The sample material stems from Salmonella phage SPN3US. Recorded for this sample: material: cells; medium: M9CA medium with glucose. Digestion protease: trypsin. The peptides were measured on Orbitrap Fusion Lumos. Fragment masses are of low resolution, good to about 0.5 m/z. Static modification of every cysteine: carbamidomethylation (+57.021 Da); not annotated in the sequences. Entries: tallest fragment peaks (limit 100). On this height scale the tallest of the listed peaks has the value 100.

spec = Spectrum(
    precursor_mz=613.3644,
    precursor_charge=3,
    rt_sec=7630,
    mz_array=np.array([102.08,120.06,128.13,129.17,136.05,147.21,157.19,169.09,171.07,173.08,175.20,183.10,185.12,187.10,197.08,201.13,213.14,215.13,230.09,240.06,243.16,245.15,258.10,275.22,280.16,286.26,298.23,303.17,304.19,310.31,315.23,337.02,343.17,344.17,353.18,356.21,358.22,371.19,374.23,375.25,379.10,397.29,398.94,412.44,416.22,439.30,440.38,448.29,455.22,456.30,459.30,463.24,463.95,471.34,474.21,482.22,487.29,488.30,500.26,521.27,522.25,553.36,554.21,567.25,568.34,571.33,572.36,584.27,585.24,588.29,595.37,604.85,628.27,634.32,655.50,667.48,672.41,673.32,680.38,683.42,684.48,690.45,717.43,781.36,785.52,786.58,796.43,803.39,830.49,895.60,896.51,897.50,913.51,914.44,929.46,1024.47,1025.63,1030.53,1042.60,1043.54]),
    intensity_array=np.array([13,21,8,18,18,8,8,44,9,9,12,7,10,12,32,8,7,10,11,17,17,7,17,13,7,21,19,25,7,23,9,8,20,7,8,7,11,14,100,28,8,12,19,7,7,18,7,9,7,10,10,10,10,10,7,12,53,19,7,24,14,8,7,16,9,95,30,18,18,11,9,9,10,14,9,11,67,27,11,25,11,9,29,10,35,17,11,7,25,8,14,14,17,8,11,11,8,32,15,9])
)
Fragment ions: 175.20 = y(1) | 375.25 = y(3) | 474.21 = y(4) | 571.33 = y(5) | 672.41 = y(6) | 785.52 = y(7) | 913.51 = y(8) | 1042.60 = y(9) | 303.17 = b(2) | 374.23 = b(3) | 487.29 = b(4) | 683.42 = b(6) | 796.43 = b(7) | 463.24 = b(8)++ | 634.32 = b(11)++ | 157.19 = y(1)-H2O | 245.15 = y(2)-NH3 | 358.22 = y(3)-NH3 | 456.30 = y(4)-H2O | 553.36 = y(5)-H2O | 356.21 = b(3)-H2O | 128.13 = a(1) | 275.22 = a(2) | 459.30 = a(4) | 120.06 = Imm-F | 488.30 = b(4) isotope | 572.36 = y(5) isotope | 673.32 = y(6) isotope | 684.48 = b(6) isotope | 786.58 = y(7) isotope | 914.44 = y(8) isotope | 1043.54 = y(9) isotope
Best hit: (ac)-IFALPVIEQLTPVLSR
Conf.: 85%
Alternatives: none found
Modified residues: acetylation on the N-terminus
Elemental formula: C87H144N20O23
Error: +0.0 ppm
Intensity explained: 45%
Bond coverage: 12 of 15
Measured neutral mass: 1837.071 Da
Residues whose order the peaks leave open: I1-F2, P5-V6, L14-S15